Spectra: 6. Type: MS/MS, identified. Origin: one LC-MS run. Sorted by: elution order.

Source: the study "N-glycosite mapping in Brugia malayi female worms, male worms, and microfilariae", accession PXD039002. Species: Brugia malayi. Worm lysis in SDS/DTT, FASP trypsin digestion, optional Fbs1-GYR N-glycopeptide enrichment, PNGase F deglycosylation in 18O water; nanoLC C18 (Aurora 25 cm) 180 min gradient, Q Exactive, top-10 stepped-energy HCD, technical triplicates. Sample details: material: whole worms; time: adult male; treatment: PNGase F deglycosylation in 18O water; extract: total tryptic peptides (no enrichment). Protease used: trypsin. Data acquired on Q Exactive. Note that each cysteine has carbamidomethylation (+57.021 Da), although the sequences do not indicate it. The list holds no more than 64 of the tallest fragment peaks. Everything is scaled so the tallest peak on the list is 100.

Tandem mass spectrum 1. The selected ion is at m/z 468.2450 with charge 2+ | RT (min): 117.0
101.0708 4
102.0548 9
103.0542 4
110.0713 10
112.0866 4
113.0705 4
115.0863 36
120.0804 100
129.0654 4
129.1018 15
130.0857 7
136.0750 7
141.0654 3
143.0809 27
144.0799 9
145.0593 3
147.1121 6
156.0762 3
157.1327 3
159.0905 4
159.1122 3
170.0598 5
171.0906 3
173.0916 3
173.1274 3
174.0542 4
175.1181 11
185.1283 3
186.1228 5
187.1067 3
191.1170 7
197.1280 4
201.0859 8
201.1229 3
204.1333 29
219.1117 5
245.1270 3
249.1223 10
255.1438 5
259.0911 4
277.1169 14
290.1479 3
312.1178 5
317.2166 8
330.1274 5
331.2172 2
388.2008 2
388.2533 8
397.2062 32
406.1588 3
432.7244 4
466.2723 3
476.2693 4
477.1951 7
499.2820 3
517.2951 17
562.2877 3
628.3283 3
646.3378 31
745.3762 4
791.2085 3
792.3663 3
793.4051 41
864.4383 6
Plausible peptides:
- AAFEEAIGK	0.99
Molecular formula: C42H66N10O14 | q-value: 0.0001
Ion assignments:
- 120.0804: imm. F
- 793.4051: y7
- 115.0863: a2
- 397.2062: y7(2+)
- 646.3378: y6
- 204.1333: y2
- 143.0809: b2
- 517.2951: y5
- 129.1018: y1-H2O
- 277.1169: internal FE
- 249.1223: internal FE-CO
- 102.0548: imm. E
- 317.2166: y3
- 388.2533: y4
- 201.0859: internal EA
- 191.1170: internal AF-CO
- 477.1951: internal AFEE
- 130.0857: y1-NH3
- 147.1121: y1
- 864.4383: y8
- 186.1228: y2-H2O
- 330.1274: internal EEA
- 219.1117: internal AF
- 312.1178: internal EEA-H2O
- 432.7244: y8(2+)
- 259.0911: internal EE
- 290.1479: b3
- 187.1067: y2-NH3
- 628.3283: y6-H2O
- 499.2820: y5-H2O
- 157.1327: internal AI-CO
- 173.0916: internal EA-CO
- 185.1283: internal AI
- 406.1588: internal FEE
- 388.2008: y7-H2O(2+)

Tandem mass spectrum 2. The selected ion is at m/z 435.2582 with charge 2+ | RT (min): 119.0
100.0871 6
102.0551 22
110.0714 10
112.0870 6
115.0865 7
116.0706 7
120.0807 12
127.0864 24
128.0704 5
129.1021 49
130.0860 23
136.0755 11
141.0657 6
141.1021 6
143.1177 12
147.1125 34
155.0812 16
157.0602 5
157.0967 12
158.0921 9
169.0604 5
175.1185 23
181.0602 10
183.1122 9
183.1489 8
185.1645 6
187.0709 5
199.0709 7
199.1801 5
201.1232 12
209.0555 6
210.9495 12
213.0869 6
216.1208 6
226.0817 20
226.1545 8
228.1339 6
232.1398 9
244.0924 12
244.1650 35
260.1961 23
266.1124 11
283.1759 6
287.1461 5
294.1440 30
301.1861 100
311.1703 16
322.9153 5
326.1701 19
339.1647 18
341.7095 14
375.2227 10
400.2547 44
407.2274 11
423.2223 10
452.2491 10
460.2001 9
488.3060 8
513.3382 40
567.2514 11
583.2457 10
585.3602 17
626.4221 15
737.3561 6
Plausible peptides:
- ENILVGPK	0.99
Molecular formula: C39H68N10O12 | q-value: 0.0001
Ion assignments:
- 301.1861: y3
- 129.1021: y1-H2O
- 400.2547: y4
- 513.3382: y5
- 244.1650: y2
- 147.1125: y1
- 130.0860: y1-NH3
- 102.0551: a1
- 226.0817: b2-H2O
- 339.1647: b3-H2O
- 626.4221: y6
- 244.0924: b2
- 452.2491: b4-H2O
- 226.1545: y2-H2O
- 283.1759: y3-H2O

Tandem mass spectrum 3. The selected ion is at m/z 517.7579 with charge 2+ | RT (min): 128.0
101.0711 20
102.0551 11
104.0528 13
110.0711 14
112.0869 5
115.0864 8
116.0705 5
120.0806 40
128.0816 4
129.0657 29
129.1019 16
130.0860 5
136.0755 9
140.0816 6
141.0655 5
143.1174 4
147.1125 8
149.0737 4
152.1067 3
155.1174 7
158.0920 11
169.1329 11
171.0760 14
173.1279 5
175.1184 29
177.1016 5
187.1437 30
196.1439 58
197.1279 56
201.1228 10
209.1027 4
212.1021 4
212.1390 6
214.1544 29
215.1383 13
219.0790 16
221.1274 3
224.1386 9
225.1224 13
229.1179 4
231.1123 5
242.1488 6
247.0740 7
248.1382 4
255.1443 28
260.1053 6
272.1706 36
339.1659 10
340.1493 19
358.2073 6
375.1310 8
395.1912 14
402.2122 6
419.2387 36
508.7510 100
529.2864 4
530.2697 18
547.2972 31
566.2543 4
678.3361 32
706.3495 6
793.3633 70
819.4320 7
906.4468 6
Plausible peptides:
- QIDMQFPR	0.99
Molecular formula: C45H71N13O13S | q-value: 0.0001
Ion assignments:
- 508.7510: prec-H2O(2+)
- 793.3633: y6
- 120.0806: imm. F
- 272.1706: y2
- 419.2387: y3
- 678.3361: y5
- 547.2972: y4
- 175.1184: y1
- 214.1544: a2
- 255.1443: y2-NH3
- 101.0711: a1
- 340.1493: b3-NH3
- 530.2697: y4-NH3
- 219.0790: internal DM-CO
- 104.0528: imm. M
- 225.1224: b2-NH3
- 158.0920: y1-NH3
- 201.1228: internal ID-CO
- 339.1659: b3-H2O
- 224.1386: b2-H2O
- 375.1310: internal DMQ
- 247.0740: internal DM
- 402.2122: y3-NH3
- 906.4468: y7
- 242.1488: b2
- 260.1053: internal MQ
- 112.0869: imm. R-NH3
- 229.1179: internal ID
- 529.2864: y4-H2O

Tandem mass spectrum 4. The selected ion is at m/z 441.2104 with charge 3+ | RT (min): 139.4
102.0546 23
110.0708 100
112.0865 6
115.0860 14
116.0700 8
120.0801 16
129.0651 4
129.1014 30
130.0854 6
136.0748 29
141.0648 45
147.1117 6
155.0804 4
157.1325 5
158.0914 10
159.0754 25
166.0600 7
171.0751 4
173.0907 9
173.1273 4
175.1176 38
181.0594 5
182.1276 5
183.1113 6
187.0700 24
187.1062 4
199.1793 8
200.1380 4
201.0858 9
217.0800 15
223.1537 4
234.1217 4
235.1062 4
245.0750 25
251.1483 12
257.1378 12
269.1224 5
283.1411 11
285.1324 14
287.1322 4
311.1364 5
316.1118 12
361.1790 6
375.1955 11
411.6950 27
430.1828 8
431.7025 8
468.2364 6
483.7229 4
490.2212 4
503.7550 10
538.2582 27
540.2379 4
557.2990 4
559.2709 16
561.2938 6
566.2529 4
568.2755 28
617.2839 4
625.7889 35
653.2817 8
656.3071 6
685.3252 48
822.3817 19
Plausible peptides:
- ADEALHFYAER	0.99
Molecular formula: C59H84N16O19 | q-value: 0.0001
Ion assignments:
- 110.0708: imm. H
- 685.3252: y5
- 175.1176: y1
- 625.7889: y10(2+)
- 136.0748: imm. Y
- 568.2755: y9(2+)
- 411.6950: y6(2+)
- 538.2582: y4
- 159.0754: a2
- 245.0750: internal DE
- 187.0700: b2
- 102.0546: imm. E
- 822.3817: y6
- 559.2709: y9-H2O(2+)
- 120.0801: imm. F
- 217.0800: internal DE-CO
- 285.1324: internal HF
- 251.1483: internal LH
- 257.1378: internal HF-CO
- 316.1118: b3
- 375.1955: y3
- 283.1411: internal FY-CO
- 158.0914: y1-NH3
- 503.7550: y8(2+)
- 201.0858: internal EA
- 173.0907: internal EA-CO
- 468.2364: y7(2+)
- 112.0865: imm. R-NH3
- 311.1364: internal FY
- 223.1537: internal LH-CO
- 287.1322: y2-NH3
- 235.1062: internal YA

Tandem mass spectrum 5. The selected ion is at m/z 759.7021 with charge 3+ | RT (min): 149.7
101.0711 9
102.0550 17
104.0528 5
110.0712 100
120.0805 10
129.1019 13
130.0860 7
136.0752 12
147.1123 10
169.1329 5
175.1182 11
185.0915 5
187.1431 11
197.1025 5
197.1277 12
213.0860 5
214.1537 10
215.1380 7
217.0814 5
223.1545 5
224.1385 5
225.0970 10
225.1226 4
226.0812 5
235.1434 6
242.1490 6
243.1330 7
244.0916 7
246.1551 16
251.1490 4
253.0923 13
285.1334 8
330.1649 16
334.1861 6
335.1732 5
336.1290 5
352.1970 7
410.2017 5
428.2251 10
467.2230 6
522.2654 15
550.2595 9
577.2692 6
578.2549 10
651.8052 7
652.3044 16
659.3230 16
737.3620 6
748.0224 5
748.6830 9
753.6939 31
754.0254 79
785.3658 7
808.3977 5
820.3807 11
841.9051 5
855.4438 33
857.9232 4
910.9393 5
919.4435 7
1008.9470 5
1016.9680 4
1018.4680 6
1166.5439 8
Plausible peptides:
- QLESHIEVNENEPVHFEAR	0.90
Molecular formula: C98H149N29O34 | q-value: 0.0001 | Protein match: Prion-like-, putative (Bma-ketn-1, A0A4E9FQM8)
Ion assignments:
- 110.0712: imm. H
- 754.0254: prec-NH3(3+)
- 855.4438: y7
- 753.6939: prec-H2O(3+)
- 102.0550: imm. E
- 330.1649: y5(2+)
- 246.1551: y2
- 659.3230: y5
- 522.2654: y4
- 197.1277: internal PV
- 175.1182: y1
- 820.3807: b7-NH3
- 120.0805: imm. F
- 428.2251: y7(2+)
- 225.0970: internal SH
- 578.2549: b5-NH3
- 214.1537: a2
- 101.0711: a1
- 285.1334: internal HF
- 243.1330: internal LE
- 215.1380: internal LE-CO
- 785.3658: y13(2+)
- 244.0916: internal NE
- 919.4435: b8-NH3
- 1018.4680: y17(2+)
- 467.2230: internal LESH
- 334.1861: internal PVH
- 242.1490: b2
- 577.2692: b5-H2O
- 226.0812: internal NE-H2O
- 217.0814: internal ES
- 224.1385: b2-H2O
- 410.2017: b7-H2O(2+)
- 169.1329: internal PV-CO
- 841.9051: y14(2+)
- 223.1545: internal HI-CO
- 197.1025: internal SH-CO
- 251.1490: internal HI
- 225.1226: b2-NH3

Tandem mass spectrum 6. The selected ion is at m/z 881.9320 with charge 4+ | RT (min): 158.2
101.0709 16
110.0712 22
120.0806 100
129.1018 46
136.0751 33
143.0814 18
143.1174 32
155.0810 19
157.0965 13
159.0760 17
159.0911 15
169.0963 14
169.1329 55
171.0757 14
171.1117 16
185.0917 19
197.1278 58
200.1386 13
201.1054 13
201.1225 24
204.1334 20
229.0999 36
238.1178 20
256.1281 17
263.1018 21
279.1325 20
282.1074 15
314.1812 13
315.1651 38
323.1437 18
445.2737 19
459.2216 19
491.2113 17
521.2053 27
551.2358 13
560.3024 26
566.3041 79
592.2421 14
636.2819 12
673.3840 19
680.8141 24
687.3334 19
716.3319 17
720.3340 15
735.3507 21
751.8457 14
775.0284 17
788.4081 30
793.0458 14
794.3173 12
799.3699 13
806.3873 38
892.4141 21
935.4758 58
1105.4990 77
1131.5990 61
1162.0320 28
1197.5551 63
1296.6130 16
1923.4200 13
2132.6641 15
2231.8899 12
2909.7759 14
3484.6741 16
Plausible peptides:
- AVNQAGHGAPSDPSAAATAKPMYEAPVFDIDIQGK	0.90
Molecular formula: C154H238N42O51S | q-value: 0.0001 | Protein match: non-specific serine/threonine protein kinase (bma-unc-22, A0A0K0JSP5)
Ion assignments:
- 120.0806: imm. F
- 566.3041: y10(2+)
- 1105.4990: b12
- 1197.5551: b25(2+)
- 1131.5990: y10
- 197.1278: internal PV
- 935.4758: y8
- 169.1329: internal PV-CO
- 129.1018: y1-H2O
- 315.1651: y3-NH3
- 806.3873: b9
- 229.0999: internal PM
- 136.0751: imm. Y
- 143.1174: a2
- 788.4081: y7
- 1162.0320: b24(2+)
- 521.2053: internal PMYE
- 560.3024: y5
- 680.8141: b15(2+)
- 110.0712: imm. H
- 263.1018: internal FD
- 735.3507: b8
- 204.1334: y2
- 238.1178: internal APS-H2O
- 185.0917: internal PS
- 673.3840: y6
- 445.2737: y4
- 459.2216: internal PVFD
- 687.3334: internal PVFDID
- 323.1437: internal AGHG
- 143.0814: internal AA
- 256.1281: internal APS
- 159.0760: internal SA
- 775.0284: b24(3+)
- 491.2113: internal FDID
- 716.3319: b16(2+)
- 171.1117: b2
- 101.0709: imm. Q
- 751.8457: b17(2+)
- 592.2421: internal PMYEA
- 169.0963: internal AP
- 200.1386: internal AK
- 314.1812: y3-H2O
- 157.0965: internal PS-CO
- 201.1054: internal PM-CO
- 636.2819: b14-H2O(2+)